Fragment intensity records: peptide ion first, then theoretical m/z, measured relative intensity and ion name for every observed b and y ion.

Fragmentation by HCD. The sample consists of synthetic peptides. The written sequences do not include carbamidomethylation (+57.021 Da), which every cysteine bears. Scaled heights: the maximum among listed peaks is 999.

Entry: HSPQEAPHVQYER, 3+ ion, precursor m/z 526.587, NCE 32
175.119 157 y1+
225.098 999 b2+
225.608 7 b4++
290.130 27 b5++
304.162 22 y2+
325.648 23 b6++
347.680 11 y5++
416.209 162 y6++
442.704 129 b8++
450.210 54 b4+
464.735 250 y7++
467.225 113 y3+
492.238 21 b9++
500.254 83 y8++
556.268 34 b10++
564.775 52 y9++
579.252 105 b5+
595.283 338 y4+
628.805 74 y10++
637.799 9 b11++
650.289 116 b6+
677.331 837 y11++
694.352 366 y5+
702.321 20 b12++
720.847 173 y12++
747.342 29 b7+
831.411 150 y6+
884.401 9 b8+
928.464 646 y7+
999.501 169 y8+
1111.528 15 b10+
1128.543 191 y9+
1256.602 50 y10+

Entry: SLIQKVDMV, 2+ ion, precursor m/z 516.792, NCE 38
118.086 372 y1+
201.123 999 b2+
249.127 133 y2+
314.207 126 b3+
591.317 453 y5+
669.429 74 b6+
719.376 197 y6+
784.456 216 b7+
832.460 170 y7+

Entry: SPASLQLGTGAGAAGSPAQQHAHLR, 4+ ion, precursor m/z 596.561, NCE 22
175.119 10 y1+
185.092 12 b2+
256.129 15 b3+
288.203 6 y2+
343.161 9 b4+
353.193 16 y9+++
382.204 8 y10+++
424.890 39 y12+++
448.569 48 y13+++
456.245 16 b5+
467.576 76 y14+++
491.255 24 y15+++
510.262 34 y16+++
529.286 203 y9++
543.945 27 y17+++
562.952 11 y18+++
572.802 120 y10++
584.304 82 b6+
600.647 14 y19+++
601.313 999 y11++
636.831 610 y12++
672.350 172 y13++
697.388 47 b7+
700.861 464 y14++
736.379 67 y15++
754.409 34 b8+
764.890 69 y16++
815.414 15 y17++
843.925 17 y18++
855.457 23 b9+
912.479 72 b10+
983.516 30 b11+
1040.537 78 b12+
1111.574 14 b13+

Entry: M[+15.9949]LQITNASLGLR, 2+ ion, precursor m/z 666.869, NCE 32
175.119 329 y1+
261.127 397 b2+
345.224 70 y3+
389.185 376 b3+
545.341 149 y5+
616.378 94 y6+
730.421 213 y7+
831.468 999 y8+
944.552 911 y9+
1072.611 432 y10+

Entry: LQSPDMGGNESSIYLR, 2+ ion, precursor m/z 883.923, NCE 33
175.119 431 y1+
242.150 786 b2+
288.203 173 y2+
329.182 331 b3+
451.266 202 y3+
564.350 92 y4+
651.382 105 y5+
719.835 643 y13++
738.414 350 y6+
763.351 282 y14++
867.457 235 y7+
981.500 123 y8+
1038.521 359 y9+
1095.543 999 y10+
1226.583 654 y11+
1341.610 398 y12+
1438.663 831 y13+
1525.695 671 y14+

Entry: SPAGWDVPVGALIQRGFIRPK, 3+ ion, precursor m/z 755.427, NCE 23
147.113 20 y1+
185.092 132 b2+
244.166 20 y2+
256.129 185 b3+
313.151 144 b4+
359.224 7 y6++
499.230 163 b5+
614.257 111 b6+
614.388 11 y10++
678.417 21 y12++
713.325 191 b7+
717.441 8 y6+
727.951 24 y13++
776.478 999 y14++
826.012 268 y15++
883.525 578 y16++
976.565 219 y17++
1005.076 290 y18++
1011.058 22 b19++
1040.594 203 y19++